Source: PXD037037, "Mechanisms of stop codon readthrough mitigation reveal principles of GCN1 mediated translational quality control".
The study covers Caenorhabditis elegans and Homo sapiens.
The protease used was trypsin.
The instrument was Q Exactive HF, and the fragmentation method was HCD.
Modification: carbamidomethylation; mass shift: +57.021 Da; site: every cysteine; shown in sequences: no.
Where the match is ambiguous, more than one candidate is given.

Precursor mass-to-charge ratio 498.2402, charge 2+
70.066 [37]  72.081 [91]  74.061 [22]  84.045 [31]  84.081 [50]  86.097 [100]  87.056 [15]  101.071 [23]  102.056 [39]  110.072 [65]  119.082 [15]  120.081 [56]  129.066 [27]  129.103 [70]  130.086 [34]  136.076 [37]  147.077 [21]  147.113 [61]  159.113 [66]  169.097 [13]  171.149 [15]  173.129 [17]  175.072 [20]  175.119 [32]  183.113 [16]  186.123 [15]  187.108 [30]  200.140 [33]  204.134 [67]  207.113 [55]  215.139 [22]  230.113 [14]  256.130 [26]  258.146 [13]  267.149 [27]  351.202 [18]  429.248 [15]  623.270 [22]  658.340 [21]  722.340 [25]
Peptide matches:
  SSVVDDM[Oxidation]VK, probability 0.99
Theoretical neutral mass: 994.4641 Da
Error: +1.7 ppm
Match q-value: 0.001
Neutral mass: 994.466 Da
Annotation:
70.066 [37] [unknown]  72.081 [91] [immonium V]  74.061 [22] [unknown]  84.045 [31] [unknown]  84.081 [50] [immonium K-17]  86.097 [100] [unknown]  87.056 [15] [unknown]  101.071 [23] [unknown]  102.056 [39] [unknown]  110.072 [65] [unknown]  119.082 [15] [unknown]  120.081 [56] [unknown]  129.066 [27] [unknown]  129.103 [70] [y(1)-18]  130.086 [34] [y(1)-17]  136.076 [37] [unknown]  147.077 [21] [a(2)]  147.113 [61] [y(1)]  159.113 [66] [unknown]  169.097 [13] [unknown]  171.149 [15] [unknown]  173.129 [17] [unknown]  175.072 [20] [b(2)]  175.119 [32] [unknown]  183.113 [16] [unknown]  186.123 [15] [unknown]  187.108 [30] [unknown]  200.140 [33] [unknown]  204.134 [67] [unknown]  207.113 [55] [unknown]  215.139 [22] [unknown]  230.113 [14] [unknown]  256.130 [26] [b(3)-18]  258.146 [13] [unknown]  267.149 [27] [unknown]  351.202 [18] [unknown]  429.248 [15] [unknown]  623.270 [22] [y(5)]  658.340 [21] [y(6)-64]  722.340 [25] [y(6)]